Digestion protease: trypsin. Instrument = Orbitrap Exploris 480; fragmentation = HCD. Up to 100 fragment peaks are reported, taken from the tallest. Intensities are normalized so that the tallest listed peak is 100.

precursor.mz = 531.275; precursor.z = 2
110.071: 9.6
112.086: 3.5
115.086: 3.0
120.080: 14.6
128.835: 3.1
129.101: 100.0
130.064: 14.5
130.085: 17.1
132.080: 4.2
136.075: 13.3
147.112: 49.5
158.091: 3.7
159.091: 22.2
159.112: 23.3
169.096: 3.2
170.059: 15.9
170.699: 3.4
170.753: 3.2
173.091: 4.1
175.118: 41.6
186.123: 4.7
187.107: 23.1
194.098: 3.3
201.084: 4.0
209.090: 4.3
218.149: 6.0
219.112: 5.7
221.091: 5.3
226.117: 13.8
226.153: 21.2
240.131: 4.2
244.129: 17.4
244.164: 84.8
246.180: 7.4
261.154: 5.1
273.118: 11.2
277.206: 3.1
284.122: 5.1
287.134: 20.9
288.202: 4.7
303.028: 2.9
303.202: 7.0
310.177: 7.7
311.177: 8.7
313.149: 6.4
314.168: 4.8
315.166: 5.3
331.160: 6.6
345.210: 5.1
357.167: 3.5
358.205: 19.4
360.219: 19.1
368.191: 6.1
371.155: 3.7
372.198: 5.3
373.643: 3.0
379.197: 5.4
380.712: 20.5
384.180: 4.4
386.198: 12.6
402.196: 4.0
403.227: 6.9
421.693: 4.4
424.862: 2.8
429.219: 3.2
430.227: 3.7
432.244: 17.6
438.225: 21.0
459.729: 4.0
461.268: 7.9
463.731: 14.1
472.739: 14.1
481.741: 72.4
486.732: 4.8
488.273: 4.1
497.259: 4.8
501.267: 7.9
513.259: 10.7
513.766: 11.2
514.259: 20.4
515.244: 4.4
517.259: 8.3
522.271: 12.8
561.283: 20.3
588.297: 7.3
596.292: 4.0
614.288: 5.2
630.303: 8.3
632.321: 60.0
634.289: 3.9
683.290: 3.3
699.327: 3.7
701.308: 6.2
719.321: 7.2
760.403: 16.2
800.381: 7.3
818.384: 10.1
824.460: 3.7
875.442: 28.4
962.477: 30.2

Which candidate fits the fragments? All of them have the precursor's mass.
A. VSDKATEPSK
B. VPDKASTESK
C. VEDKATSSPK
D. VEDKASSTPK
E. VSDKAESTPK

VSDKAESTPK (E). The b and y ion matches total 11 for A, 3 for B, 5 for C, 8 for D and 16 for E.

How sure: 0.99
Peak labels:
- y1-H2O, 129.10
- y2, 244.16
- y9++, 481.74
- y6, 632.32
- y1, 147.11
- y9, 962.48
- y8, 875.44
- a2, 159.11
- b2, 187.11
- y2-H2O, 226.15
- y8++, 438.23
- y7++, 380.71
- y5, 561.28
- y4, 432.24
- internal DK, 244.13
- y1-NH3, 130.09
- y9-H2O++, 472.74
- precursor-H2O++, 522.27
- b8, 818.38
- b6, 630.30
- b5, 501.27
- b8-H2O, 800.38
- internal SDK, 331.16
- internal SDK-H2O, 313.15
- y7-NH3++, 372.20
- internal DKA, 315.17
- y3, 345.21
- b3-H2O, 284.12
- internal AE-CO, 173.09
- internal AE, 201.08
- internal SDKA, 402.20
- b7-H2O, 699.33
- b4, 430.23
- y8-H2O++, 429.22
- b2-H2O, 169.10